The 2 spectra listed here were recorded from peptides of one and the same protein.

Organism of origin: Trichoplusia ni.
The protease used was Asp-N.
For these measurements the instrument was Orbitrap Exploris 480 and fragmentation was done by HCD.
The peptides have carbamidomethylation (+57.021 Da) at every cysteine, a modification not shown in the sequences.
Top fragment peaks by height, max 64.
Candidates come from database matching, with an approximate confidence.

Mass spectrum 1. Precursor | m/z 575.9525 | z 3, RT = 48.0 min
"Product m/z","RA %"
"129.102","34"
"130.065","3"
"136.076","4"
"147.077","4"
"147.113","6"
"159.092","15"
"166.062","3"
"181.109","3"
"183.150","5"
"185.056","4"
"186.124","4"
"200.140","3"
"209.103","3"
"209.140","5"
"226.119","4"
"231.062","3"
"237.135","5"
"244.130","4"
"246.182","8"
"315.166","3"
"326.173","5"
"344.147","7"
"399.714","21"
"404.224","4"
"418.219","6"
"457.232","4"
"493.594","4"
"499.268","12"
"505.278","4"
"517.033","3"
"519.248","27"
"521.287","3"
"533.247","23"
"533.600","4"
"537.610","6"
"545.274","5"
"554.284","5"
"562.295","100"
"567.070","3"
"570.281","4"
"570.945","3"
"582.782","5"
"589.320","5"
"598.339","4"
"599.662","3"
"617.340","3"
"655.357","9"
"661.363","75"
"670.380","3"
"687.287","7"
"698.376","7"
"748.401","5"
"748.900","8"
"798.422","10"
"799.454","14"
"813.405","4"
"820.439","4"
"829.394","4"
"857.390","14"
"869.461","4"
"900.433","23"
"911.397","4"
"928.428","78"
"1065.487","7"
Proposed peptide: DDWNRVAAHVGTRTQ - confident, 99%
Annotation: 147.08 -> y1+; 159.09 -> imm(W); 181.11 -> internal-AH-CO; 209.10 -> internal-AH; 209.14 -> internal-HV-CO; 231.06 -> b2+; 237.14 -> internal-HV; 344.15 -> b5++; 399.71 -> y7++; 404.22 -> y3+; 457.23 -> internal-WNR; 499.27 -> y13+++; 505.28 -> y4+; 533.25 -> b9++; 537.61 -> y14+++; 545.27 -> y5-NH3+; 562.30 -> y5+; 570.28 -> precursor-NH3+++; 582.78 -> b10++; 598.34 -> y11++; 655.36 -> y12++; 661.36 -> y6+; 687.29 -> b5+; 748.40 -> y13++; 748.90 -> y13++ M+1; 798.42 -> y7+; 829.39 -> a7+; 857.39 -> b7+; 869.46 -> y8+; 900.43 -> a8+; 911.40 -> b8-NH3+; 928.43 -> b8+; 1065.49 -> b9+

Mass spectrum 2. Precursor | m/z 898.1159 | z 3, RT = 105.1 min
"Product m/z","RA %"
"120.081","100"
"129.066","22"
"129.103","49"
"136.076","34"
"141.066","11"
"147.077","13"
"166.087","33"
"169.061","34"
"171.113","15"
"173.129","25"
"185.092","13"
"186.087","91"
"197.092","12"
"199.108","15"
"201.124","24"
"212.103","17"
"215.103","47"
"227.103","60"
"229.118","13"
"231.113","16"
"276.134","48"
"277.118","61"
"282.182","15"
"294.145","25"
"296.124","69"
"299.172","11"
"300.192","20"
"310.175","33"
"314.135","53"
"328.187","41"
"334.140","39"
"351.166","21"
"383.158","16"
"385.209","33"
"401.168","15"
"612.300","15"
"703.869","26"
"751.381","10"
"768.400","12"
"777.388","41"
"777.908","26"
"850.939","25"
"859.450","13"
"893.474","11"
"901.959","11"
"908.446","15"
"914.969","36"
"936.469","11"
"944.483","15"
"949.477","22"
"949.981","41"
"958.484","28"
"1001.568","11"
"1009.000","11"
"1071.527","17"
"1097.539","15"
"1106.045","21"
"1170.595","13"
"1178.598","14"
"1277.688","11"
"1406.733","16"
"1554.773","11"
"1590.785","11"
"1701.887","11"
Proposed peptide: [+42.0106]-ATIGPKKDGGPNVEFFQSPESLGQF - confident, 99%
Annotation: 120.08 -> imm(F); 166.09 -> y1+; 171.11 -> internal-IG; 173.13 -> internal-SL-CO; 185.09 -> internal-SP; 186.09 -> internal-GQ; 197.09 -> b2-H2O+; 199.11 -> internal-PE-CO; 201.12 -> internal-SL; 212.10 -> internal-PN; 215.10 -> b2+; 227.10 -> internal-PE; 229.12 -> internal-VE; 276.13 -> y2-H2O+; 277.12 -> y2-NH3+; 294.15 -> y2+; 296.12 -> internal-SPE-H2O; 299.17 -> internal-LGQ; 300.19 -> a3+; 310.18 -> b3-H2O+; 314.14 -> internal-SPE; 328.19 -> b3+; 334.14 -> y3-NH3+; 351.17 -> y3+; 385.21 -> b4+; 401.17 -> internal-SPES; 612.30 -> internal-PESLGQ; 703.87 -> b14++; 768.40 -> b15-H2O++; 777.39 -> y7+; 850.94 -> b16++; 893.47 -> b9-NH3+; 914.97 -> b17++; 949.48 -> b18-H2O++; 949.98 -> b18-NH3++; 958.48 -> b18++; 1071.53 -> b20++; 1097.54 -> y20-NH3++; 1106.05 -> y20++; 1277.69 -> b13+; 1406.73 -> b14+

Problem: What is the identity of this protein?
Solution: SWI/SNF complex subunit SMARCC2 (LOC113499562, A0A7E5W5W6).

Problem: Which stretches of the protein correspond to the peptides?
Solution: ATIGPKKDGGPNVEFFQSPESLGQF (2-26), DDWNRVAAHVGTRTQ (623-637).

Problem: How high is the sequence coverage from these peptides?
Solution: Covered residues: 40/950 (4%).